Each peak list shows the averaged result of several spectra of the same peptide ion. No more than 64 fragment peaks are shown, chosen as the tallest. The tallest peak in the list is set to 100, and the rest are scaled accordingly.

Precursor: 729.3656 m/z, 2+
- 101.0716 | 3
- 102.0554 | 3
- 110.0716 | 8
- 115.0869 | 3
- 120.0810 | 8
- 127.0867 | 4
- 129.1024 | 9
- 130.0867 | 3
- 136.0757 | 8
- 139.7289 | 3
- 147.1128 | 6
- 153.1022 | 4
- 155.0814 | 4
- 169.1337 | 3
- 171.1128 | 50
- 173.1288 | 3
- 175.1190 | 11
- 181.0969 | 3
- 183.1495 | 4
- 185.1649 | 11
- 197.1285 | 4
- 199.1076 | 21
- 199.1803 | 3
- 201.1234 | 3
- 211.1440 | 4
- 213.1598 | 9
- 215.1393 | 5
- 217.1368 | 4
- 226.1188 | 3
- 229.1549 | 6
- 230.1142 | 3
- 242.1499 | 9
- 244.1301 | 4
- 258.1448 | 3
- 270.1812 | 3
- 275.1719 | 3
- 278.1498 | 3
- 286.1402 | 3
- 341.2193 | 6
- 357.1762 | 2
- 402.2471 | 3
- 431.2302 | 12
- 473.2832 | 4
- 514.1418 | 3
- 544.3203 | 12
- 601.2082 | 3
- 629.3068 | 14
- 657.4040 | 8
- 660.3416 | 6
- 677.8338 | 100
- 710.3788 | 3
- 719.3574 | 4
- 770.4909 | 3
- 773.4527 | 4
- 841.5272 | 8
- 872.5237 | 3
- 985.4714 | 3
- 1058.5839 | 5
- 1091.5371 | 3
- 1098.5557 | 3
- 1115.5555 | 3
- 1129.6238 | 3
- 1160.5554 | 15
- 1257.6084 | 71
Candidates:
  TPPCCDALIAAGVAR, probability 99%
Modified residues: none
Theoretical neutral mass: 1456.7167 Da
Intensity explained: 23%
Source protein: Riboflavin biosynthesis protein RibD (ribD, P25539)
Taxon: Escherichia coli
Residues the ladder does not order: T1-P2, P3-D6, G12-A14
Identified fragments:
- 101.0716 | 3 "n/a"
- 102.0554 | 3 "n/a"
- 110.0716 | 8 "n/a"
- 115.0869 | 3 "n/a"
- 120.0810 | 8 "n/a"
- 127.0867 | 4 "n/a"
- 129.1024 | 9 "n/a"
- 130.0867 | 3 "n/a"
- 136.0757 | 8 "n/a"
- 139.7289 | 3 "n/a"
- 147.1128 | 6 "n/a"
- 153.1022 | 4 "n/a"
- 155.0814 | 4 "n/a"
- 169.1337 | 3 "n/a"
- 171.1128 | 50 "a2"
- 173.1288 | 3 "n/a"
- 175.1190 | 11 "y1"
- 181.0969 | 3 "b2-18"
- 183.1495 | 4 "n/a"
- 185.1649 | 11 "n/a"
- 197.1285 | 4 "n/a"
- 199.1076 | 21 "b2"
- 199.1803 | 3 "n/a"
- 201.1234 | 3 "n/a"
- 211.1440 | 4 "n/a"
- 213.1598 | 9 "n/a"
- 215.1393 | 5 "n/a"
- 217.1368 | 4 "n/a"
- 226.1188 | 3 "n/a"
- 229.1549 | 6 "n/a"
- 230.1142 | 3 "n/a"
- 242.1499 | 9 "n/a"
- 244.1301 | 4 "n/a"
- 258.1448 | 3 "n/a"
- 270.1812 | 3 "n/a"
- 275.1719 | 3 "n/a"
- 278.1498 | 3 "b3-18"
- 286.1402 | 3 "n/a"
- 341.2193 | 6 "n/a"
- 357.1762 | 2 "n/a"
- 402.2471 | 3 "y4"
- 431.2302 | 12 "n/a"
- 473.2832 | 4 "y5"
- 514.1418 | 3 "n/a"
- 544.3203 | 12 "y6"
- 601.2082 | 3 "n/a"
- 629.3068 | 14 "n/a"
- 657.4040 | 8 "y7"
- 660.3416 | 6 "n/a"
- 677.8338 | 100 "n/a"
- 710.3788 | 3 "n/a"
- 719.3574 | 4 "n/a"
- 770.4909 | 3 "y8"
- 773.4527 | 4 "n/a"
- 841.5272 | 8 "y9"
- 872.5237 | 3 "n/a"
- 985.4714 | 3 "n/a"
- 1058.5839 | 5 "n/a"
- 1091.5371 | 3 "n/a"
- 1098.5557 | 3 "n/a"
- 1115.5555 | 3 "n/a"
- 1129.6238 | 3 "n/a"
- 1160.5554 | 15 "n/a"
- 1257.6084 | 71 "n/a"

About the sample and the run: Species: Escherichia coli. The spectra were recorded with HCD fragmentation.